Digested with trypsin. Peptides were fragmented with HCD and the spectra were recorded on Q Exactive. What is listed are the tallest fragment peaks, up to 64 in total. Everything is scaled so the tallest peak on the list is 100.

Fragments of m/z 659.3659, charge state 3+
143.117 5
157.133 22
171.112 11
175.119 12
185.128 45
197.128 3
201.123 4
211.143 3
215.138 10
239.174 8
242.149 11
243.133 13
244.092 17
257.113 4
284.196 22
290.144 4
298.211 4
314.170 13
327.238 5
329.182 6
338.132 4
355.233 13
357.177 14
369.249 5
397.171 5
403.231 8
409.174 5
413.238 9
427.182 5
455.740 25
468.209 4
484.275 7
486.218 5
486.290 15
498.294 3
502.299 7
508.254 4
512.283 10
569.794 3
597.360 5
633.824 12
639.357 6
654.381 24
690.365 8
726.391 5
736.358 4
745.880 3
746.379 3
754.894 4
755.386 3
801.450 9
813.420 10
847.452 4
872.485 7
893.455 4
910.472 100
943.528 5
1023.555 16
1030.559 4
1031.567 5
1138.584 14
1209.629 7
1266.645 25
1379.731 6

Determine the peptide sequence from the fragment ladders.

In neutral form, the 3+ precursor at m/z 659.3659 has a mass of 1975.076 Da.

y ladder (C-terminus first), start = water + proton (19.018):
y1 175.119: +156.101 = R
y2 290.144: +115.025 = D
y3 403.231: +113.087 = L/I
y4 502.299: +99.068 = V
y5 639.357: +137.058 = H
y6 726.391: +87.034 = S
y7 813.420: +87.029 = S
y8 910.472: +97.052 = P
y9 1023.555: +113.083 = L/I
y10 1138.584: +115.029 = D
y11 1209.629: +71.045 = A
y12 1266.645: +57.016 = G
y13 1379.731: +113.086 = L/I
How far from the last y ion to MH+? 596.35 = a gap, not read here

With a proton (1.007) as the starting point, the b ladder from the N-terminus reads:
b2 185.128: +184.121 = possibly A + L/I
b3 284.196: +99.068 = V
b4 355.233: +71.037 = A
b6 597.360: +242.127 = possibly E + L/I, or K + N

From these steps alone: [184.121]VA[242.127]LGADLPSSHVLDR. Leu and Ile weigh the same, so both are written L.

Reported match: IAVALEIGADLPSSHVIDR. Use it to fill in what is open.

184.121 = IA (calculated 184.121)
242.127 = LE (calculated 242.127)
Total: 1975.074 Da calculated, 1975.076 Da from the precursor.

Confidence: 0.99
Fragment annotation: 143.12 internal AV-CO, 157.13 a2, 171.11 internal AV, 175.12 y1, 185.13 b2, 211.14 internal LP, 215.14 internal LE-CO, 242.15 internal AVA, 243.13 internal LE, 244.09 internal GAD, 284.20 b3, 290.14 y2, 314.17 internal ALE, 327.24 a4, 355.23 b4, 357.18 internal IGAD, 403.23 y3, 413.24 internal VALE, 455.74 y8^2+, 502.30 y4, 508.25 internal PSSHV, 512.28 y9^2+, 569.79 y10^2+, 597.36 b6, 633.82 y12^2+, 639.36 y5, 690.37 y13^2+, 726.39 y6, 745.88 y14-H2O^2+, 746.38 y14-NH3^2+, 754.89 y14^2+, 813.42 y7, 893.46 y8-NH3, 910.47 y8, 1023.56 y9, 1138.58 y10, 1209.63 y11, 1266.65 y12, 1379.73 y13